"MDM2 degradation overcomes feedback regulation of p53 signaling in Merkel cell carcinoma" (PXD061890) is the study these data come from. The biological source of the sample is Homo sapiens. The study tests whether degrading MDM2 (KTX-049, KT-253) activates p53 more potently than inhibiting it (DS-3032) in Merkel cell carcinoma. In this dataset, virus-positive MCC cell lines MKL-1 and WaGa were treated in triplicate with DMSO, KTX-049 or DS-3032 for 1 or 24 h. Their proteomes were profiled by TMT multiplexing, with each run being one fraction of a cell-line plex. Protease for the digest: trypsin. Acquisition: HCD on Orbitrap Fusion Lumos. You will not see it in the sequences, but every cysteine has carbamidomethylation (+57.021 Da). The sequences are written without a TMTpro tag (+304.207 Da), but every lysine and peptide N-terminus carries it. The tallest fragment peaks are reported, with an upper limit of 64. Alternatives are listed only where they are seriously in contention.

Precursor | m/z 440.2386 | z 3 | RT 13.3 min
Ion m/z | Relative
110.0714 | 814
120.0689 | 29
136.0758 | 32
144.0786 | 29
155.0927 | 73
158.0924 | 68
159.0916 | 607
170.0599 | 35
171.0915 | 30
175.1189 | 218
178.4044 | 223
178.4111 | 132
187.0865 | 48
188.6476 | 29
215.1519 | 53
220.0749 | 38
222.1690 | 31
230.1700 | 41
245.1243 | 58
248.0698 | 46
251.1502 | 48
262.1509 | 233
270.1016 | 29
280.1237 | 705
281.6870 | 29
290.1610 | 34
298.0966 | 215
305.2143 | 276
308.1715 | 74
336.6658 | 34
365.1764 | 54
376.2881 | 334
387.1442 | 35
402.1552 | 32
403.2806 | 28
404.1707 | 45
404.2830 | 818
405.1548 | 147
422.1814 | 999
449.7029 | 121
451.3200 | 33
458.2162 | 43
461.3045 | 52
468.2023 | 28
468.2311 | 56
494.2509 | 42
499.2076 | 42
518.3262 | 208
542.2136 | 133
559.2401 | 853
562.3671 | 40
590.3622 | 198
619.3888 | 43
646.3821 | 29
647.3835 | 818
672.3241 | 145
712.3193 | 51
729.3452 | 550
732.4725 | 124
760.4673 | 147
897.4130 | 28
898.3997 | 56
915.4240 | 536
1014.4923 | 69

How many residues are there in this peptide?
Residue count: 8.

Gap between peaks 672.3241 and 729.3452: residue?
Spacing 57.0211 -> glycine (G), residue mass 57.0215.

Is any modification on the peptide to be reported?
None.

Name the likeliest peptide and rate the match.
* VWGLHCSR 0.99

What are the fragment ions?
422.18 (y3+); 559.24 (y4+); 647.38 (b3+); 404.28 (b1+); 110.07 (imm H); 280.12 (y4++); 159.09 (imm W); 729.35 (y6+); 915.42 (y7+); 376.29 (a1+); 305.21 (whole tag); 262.15 (y2+); 175.12 (y1+); 298.10 (internal-HC); 590.36 (b2+); 405.15 (y3-NH3+); 760.47 (b4+); 672.32 (y5+); 542.21 (y4-NH3+); 732.47 (a4+); 449.70 (y7-NH3++); 308.17 (internal-GLH); 158.09 (y1-NH3+); 245.12 (y2-NH3+); 898.40 (y7-NH3+); 365.18 (y6++); 712.32 (y6-NH3+); 251.15 (internal-LH); 248.07 (internal-CS); 404.17 (y3-H2O+); 458.22 (y7++); 619.39 (a3+); 494.25 (internal-WGLH); 562.37 (a2+); 220.07 (internal-CS-CO); 336.67 (y5++); 270.10 (internal-HC-CO); 897.41 (y7-H2O+); 468.20 (internal-GLHC)